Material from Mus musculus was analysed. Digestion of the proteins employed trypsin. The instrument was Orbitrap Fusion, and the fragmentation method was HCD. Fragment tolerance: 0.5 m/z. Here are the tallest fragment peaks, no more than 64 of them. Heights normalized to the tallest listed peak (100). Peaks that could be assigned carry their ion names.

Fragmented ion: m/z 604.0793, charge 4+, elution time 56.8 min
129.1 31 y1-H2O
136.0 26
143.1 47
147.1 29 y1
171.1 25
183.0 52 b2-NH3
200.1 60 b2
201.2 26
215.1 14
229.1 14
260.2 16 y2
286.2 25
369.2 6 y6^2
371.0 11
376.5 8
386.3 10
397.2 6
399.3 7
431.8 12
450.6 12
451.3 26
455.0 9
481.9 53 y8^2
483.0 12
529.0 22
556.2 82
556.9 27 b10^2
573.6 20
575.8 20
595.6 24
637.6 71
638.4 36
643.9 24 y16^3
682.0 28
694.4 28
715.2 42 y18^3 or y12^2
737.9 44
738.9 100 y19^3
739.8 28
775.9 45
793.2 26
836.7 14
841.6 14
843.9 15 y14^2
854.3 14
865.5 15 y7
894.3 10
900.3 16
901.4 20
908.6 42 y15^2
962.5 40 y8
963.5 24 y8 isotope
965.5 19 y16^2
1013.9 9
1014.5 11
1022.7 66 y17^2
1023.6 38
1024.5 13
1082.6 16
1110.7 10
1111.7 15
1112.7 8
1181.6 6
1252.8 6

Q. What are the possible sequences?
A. AQAVDIETRKPLEPESEFIIK (prob. 0.99)

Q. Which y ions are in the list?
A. y1, y2, y6, y7, y8, y14, y15, y16, y17 and y19.

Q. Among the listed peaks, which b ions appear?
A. b2 and b10.

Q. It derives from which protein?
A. Cadherin-12 (Cdh12, Q5RJH3), residues 129 to 149.